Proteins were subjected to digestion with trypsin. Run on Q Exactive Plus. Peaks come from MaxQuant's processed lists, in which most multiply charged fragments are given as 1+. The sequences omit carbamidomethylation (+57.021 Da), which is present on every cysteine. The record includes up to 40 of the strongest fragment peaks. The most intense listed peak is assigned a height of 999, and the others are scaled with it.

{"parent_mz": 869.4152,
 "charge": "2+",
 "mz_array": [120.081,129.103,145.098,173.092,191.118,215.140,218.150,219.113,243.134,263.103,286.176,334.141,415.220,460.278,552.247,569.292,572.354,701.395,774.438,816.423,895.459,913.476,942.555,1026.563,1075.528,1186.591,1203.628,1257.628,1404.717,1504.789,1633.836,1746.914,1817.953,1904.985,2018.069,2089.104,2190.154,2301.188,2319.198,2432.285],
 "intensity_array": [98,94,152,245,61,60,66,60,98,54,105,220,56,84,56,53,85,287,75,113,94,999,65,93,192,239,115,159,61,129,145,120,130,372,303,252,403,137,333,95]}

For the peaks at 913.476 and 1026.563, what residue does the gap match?
Observed difference: 113.087. Matching residue: leucine or isoleucine (L/I). Residue mass: 113.084.

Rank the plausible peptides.
AFDFACLPN(deam)EGVGLAR (prob. 99%)

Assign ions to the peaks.
y9 (913.476) | y7 (701.395) | y11 (1186.591) | b3 (334.141) | y12 (1257.628) | y8 (816.423) | F immonium (120.081) | y9-18 (895.459) | y10 (1026.563) | y6 (572.354) | a2 (191.118) | b2 (219.113) | b5 (552.247) | internal FD (263.103)